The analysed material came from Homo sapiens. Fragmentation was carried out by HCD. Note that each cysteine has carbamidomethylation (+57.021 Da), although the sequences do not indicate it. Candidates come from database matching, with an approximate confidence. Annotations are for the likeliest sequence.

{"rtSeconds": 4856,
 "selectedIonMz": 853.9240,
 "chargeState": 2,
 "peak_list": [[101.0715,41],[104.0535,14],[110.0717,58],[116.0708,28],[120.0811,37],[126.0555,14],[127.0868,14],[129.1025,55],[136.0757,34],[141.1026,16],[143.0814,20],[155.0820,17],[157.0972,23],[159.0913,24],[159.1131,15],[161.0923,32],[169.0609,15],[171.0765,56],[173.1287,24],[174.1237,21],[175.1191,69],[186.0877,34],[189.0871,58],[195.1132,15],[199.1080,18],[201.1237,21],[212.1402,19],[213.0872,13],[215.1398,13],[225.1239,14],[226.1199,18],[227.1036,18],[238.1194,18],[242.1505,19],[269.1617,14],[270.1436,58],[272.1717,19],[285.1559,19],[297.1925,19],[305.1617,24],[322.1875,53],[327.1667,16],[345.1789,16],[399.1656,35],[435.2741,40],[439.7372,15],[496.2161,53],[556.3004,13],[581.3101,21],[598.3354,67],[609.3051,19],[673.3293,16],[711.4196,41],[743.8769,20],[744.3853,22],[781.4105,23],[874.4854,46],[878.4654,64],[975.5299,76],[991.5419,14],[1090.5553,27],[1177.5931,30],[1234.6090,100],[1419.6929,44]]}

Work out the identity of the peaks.
y1 (175.1191), y2 (322.1875), y3 (435.2741), y4 (598.3354), y5 (711.4196), y6 (874.4854), y7 (975.5299), y8 (1090.5553), y9 (1177.5931), y10 (1234.6090), y12 (1419.6929), b2 (189.0871), b4 (345.1789), y2-NH3 (305.1617), y4-NH3 (581.3101), y11-NH3²⁺ (673.3293), b2-H2O (171.0765), b3-H2O (270.1436), b4-H2O (327.1667), a2 (161.0923), internal VG-CO (129.1025), internal VG (157.0972), internal TV-CO (173.1287), internal GQ (186.0877), internal TV (201.1237), internal VGQ (285.1559), imm Q (101.0715), imm F (120.0811), imm Y (136.0757)

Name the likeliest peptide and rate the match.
{"STVGQGSDTYIYIFR": 0.99}

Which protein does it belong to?
Cation-dependent mannose-6-phosphate receptor (M6PR, P20645), residues 62 to 76.

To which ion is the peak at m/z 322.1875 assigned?
The identity of the m/z 322.1875 peak is y2: the last 2 residues (FR), charge 1+.

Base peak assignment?
Peak m/z 1234.6090 -> y10: the last 10 residues (GSDTYIYIFR), charge 1+.